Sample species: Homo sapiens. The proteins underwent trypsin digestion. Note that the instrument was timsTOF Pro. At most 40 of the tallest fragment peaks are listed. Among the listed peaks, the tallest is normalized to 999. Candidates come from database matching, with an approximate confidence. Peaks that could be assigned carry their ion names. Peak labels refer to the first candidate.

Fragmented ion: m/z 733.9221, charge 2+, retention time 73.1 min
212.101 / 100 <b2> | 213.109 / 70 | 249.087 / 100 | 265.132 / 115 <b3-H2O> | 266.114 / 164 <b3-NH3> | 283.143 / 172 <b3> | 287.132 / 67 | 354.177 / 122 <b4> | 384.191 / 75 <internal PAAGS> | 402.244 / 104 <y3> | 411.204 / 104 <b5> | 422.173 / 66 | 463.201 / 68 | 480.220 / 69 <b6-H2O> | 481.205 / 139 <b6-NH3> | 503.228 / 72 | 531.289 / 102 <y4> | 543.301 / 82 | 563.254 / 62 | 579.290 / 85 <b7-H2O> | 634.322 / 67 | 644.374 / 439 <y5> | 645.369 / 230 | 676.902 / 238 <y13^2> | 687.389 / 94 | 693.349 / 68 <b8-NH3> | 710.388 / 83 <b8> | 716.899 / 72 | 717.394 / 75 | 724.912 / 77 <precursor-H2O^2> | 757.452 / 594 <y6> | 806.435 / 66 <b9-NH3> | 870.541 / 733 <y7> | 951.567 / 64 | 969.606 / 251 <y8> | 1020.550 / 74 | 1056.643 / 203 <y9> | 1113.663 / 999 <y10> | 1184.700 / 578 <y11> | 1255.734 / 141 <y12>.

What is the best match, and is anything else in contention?
NPAAGSVILLENLR
Assignment confidence: 99%